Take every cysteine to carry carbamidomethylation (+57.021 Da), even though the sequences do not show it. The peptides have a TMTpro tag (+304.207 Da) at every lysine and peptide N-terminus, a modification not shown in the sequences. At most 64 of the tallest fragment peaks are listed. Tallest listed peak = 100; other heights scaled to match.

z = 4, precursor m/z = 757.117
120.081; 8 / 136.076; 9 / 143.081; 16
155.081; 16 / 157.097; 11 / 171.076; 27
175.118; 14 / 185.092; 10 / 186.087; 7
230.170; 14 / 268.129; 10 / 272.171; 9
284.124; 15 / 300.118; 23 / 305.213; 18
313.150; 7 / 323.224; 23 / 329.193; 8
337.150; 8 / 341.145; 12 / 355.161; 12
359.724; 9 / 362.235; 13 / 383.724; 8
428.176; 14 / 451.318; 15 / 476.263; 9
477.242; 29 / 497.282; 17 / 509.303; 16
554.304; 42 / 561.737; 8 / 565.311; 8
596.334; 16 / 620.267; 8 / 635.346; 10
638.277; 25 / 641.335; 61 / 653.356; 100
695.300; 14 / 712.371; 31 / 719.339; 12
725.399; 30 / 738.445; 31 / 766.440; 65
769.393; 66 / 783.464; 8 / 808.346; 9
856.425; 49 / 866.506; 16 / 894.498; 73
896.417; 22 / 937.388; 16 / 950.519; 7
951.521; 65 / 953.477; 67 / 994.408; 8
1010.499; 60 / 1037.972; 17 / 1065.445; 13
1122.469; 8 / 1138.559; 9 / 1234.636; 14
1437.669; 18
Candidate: GFSGLQGP(+15.99)P(+15.99)GPP(+15.99)GSP(+15.99)GEQGPSGASGPAGPR [likely, 65%]
Precursor neutral mass: 3024.439 Da
Peak labels:
120.081; 8 imm. F / 136.076; 9 none / 143.081; 16 internal GP(+15.99)-CO
155.081; 16 internal GP / 157.097; 11 internal PS-CO / 171.076; 27 internal GP(+15.99)
175.118; 14 y1 / 185.092; 10 internal PS / 186.087; 7 internal QG
230.170; 14 none / 268.129; 10 internal P(+15.99)GP / 272.171; 9 y2
284.124; 15 internal GP(+15.99)P(+15.99) / 300.118; 23 internal P(+15.99)GE / 305.213; 18 intact tag
313.150; 7 internal PSGA / 323.224; 23 none / 329.193; 8 y3
337.150; 8 none / 341.145; 12 internal GP(+15.99)P(+15.99)G / 355.161; 12 internal PP(+15.99)GS
359.724; 9 none / 362.235; 13 b1 / 383.724; 8 none
428.176; 14 internal P(+15.99)GEQ / 451.318; 15 none / 476.263; 9 none
477.242; 29 y11++ / 497.282; 17 y5 / 509.303; 16 b2
554.304; 42 y6 / 561.737; 8 none / 565.311; 8 none
596.334; 16 b3 / 620.267; 8 none / 635.346; 10 b4-H2O
638.277; 25 none / 641.335; 61 y7 / 653.356; 100 b4
695.300; 14 none / 712.371; 31 y8 / 719.339; 12 y16++
725.399; 30 none / 738.445; 31 a5 / 766.440; 65 b5
769.393; 66 y9 / 783.464; 8 none / 808.346; 9 none
856.425; 49 y10 / 866.506; 16 a6 / 894.498; 73 b6
896.417; 22 y20++ / 937.388; 16 none / 950.519; 7 none
951.521; 65 b7 / 953.477; 67 y11 / 994.408; 8 none
1010.499; 60 y12 / 1037.972; 17 y23++ / 1065.445; 13 none
1122.469; 8 none / 1138.559; 9 y13 / 1234.636; 14 b10
1437.669; 18 y16

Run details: Organism: Homo sapiens. The digestion used trypsin. Mass spectrometer Orbitrap Exploris 480, fragmentation HCD.